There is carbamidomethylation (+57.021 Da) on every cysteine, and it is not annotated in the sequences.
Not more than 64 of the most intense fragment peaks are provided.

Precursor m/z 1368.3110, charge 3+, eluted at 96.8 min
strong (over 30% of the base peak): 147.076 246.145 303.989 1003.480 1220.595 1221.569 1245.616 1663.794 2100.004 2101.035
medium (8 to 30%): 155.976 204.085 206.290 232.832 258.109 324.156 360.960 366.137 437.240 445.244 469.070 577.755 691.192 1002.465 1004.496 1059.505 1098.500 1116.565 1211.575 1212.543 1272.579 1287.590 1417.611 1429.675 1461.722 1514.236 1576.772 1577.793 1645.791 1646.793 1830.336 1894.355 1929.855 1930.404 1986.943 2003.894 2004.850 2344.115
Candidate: ADEAFEALRIEPFSSPPELPDVM(+15.99)KPQDSGSSANEQAVQ
Certainty: 0.90
Mods: oxidation on M23
Error: -0.0 ppm
Intensity explained: 51%
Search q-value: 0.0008
Order taken from the database: A1-R9, P12-S14, P16-E18, P20-K24, P25-E34, Q35-A36
Ion assignments:
- 147.076: y1
- 246.145: y2
- 258.109: int. EQ
- 324.156: int. PPE
- 437.240: int. PPEL
- 445.244: y4
- 1002.465: y19^2
- 1003.480: b9
- 1116.565: b10
- 1211.575: y23-H2O^2
- 1245.616: b11
- 1417.611: y14
- 1429.675: y27^2
- 1576.772: b14
- 1645.791: b15-H2O
- 1646.793: b15-NH3
- 1663.794: b15
- 1986.943: b18
- 2003.894: y19
- 2100.004: b19

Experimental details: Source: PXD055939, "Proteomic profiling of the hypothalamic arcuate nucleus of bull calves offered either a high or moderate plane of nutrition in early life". The sample was prepared from Bos taurus. The sample: material: hypothalamic arcuate nucleus. Enzymatic digestion was performed using trypsin. Instrument = Q Exactive HF; fragmentation = HCD.